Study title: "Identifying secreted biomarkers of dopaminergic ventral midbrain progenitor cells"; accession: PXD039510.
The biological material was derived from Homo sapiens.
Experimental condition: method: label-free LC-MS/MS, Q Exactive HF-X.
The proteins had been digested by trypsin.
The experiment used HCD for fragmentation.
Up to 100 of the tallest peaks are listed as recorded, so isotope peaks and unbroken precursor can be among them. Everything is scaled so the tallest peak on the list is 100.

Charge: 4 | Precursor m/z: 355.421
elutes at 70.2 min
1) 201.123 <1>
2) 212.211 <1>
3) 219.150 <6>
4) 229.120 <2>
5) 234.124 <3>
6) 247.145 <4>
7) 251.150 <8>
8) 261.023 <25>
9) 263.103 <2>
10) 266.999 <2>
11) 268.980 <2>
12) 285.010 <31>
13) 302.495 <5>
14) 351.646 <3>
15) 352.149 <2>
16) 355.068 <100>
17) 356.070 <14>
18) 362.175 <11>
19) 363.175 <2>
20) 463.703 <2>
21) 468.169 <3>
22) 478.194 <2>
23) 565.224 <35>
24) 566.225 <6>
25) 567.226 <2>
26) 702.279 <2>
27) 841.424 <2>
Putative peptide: VFDLELHPAC[Cysteinyl]R, probability 85%
Chemical formula: C61H95N17O18S2 | Calculated monoisotopic mass: 1417.6482 Da | Explained intensity: 33% | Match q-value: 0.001 | Measured neutral mass: 1417.655 Da | Residues the ladder does not order: V1-F2, L4-L6, A9-R11
Annotation: 201.123: int(DL-CO) | 219.150: a2 | 229.120: int(DL) | 247.145: b2 | 251.150: int(LH) | 263.103: int(FD) | 351.646: y5 2+ | 352.149: y5 2+ M+1 | 362.175: b3 | 363.175: b3 M+1 | 463.703: y7-H2O 2+ | 468.169: y3 | 565.224: y4 | 566.225: y4 M+1 | 567.226: y4 M+2 | 702.279: y5